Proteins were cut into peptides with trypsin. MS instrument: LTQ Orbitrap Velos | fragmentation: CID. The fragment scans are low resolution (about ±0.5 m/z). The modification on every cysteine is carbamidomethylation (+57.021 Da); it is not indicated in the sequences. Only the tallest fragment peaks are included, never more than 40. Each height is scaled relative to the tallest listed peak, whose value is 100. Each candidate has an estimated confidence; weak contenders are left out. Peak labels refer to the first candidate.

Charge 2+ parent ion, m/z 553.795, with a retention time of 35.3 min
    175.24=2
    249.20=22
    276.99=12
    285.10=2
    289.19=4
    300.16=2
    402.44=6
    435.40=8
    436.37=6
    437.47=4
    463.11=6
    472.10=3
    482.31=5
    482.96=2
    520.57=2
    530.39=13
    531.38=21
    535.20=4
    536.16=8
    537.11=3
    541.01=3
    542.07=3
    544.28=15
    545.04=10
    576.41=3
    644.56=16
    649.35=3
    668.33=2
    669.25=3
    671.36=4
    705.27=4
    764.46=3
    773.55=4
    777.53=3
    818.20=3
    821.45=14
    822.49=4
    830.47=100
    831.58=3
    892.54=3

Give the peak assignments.
y1 +R 175.24
y2 +N 289.19
y3 +L 402.44
y4 +E 531.38
y5 +L 644.56
y6 +E 773.55
y7 +G 830.47
b2 +YI 276.99
b4 +GE 463.11
b5 +L 576.41
b6 +E 705.27
a2 249.20
y7 13C 831.58

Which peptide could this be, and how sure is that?
YIGELELNR (prob. 0.99)

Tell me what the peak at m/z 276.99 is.
m/z 276.99, ion b2, the first 2 residues (YI), charge 1+.

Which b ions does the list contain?
b2, b4, b5 and b6.